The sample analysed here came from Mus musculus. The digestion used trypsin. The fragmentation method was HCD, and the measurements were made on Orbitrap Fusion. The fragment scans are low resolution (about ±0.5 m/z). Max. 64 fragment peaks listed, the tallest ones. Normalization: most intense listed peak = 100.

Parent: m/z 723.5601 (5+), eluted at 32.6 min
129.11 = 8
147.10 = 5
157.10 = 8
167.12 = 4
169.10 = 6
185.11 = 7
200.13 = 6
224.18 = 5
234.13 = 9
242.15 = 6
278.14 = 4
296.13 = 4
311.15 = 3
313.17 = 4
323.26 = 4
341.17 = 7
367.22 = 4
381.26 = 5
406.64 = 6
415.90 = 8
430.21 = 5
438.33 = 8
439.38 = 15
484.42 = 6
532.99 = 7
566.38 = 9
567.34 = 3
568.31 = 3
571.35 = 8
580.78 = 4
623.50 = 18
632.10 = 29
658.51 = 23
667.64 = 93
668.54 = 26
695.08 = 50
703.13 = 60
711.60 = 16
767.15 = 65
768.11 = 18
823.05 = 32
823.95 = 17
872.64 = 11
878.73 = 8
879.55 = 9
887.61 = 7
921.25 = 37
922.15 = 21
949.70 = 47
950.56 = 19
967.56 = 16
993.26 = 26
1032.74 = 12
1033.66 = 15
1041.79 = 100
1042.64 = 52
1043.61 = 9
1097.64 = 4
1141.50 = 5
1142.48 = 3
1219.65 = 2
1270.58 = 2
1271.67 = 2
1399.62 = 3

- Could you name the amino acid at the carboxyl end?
  The residue is lysine (K).

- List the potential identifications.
  ALREKGPSQPPTAAQPSGPVNMEETRPEGGYFSK (confidence 99%)

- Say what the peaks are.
  y1-H2O (129.11); y1 (147.10); a2 (157.10); b2-H2O (167.12); b2 (185.11); y2 (234.13); a3 (313.17); b3-H2O (323.26); b3 (341.17); y3 (381.26); b9++ (484.42); b10++ (532.99); y10++ (571.35); b12++ (632.10); y6 (658.51); b13++ (667.64); y19+++ (695.08); b14++ (703.13); b15++ (767.15); y14++ (823.05); y15++ (872.64); b18++ (887.61); y16++ (921.25); y17++ (949.70); b9 (967.56); y18++ (993.26); y19-H2O++ (1032.74); b21-H2O++ (1033.66); y19++ (1041.79); y10 (1141.50); y10 iso1 (1142.48); y11 (1270.58); y12 (1399.62)

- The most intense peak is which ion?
  The peak at m/z 1041.79 is assigned to y19++, which represents the last 19 residues (PSGPVNMEETRPEGGYFSK), charge 2+.

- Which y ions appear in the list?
  y1, y2, y3, y6, y10, y11, y12, y14, y15, y16, y17, y18 and y19.

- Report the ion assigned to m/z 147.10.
  The identity of the m/z 147.10 peak is y1: the last residue (K), charge 1+.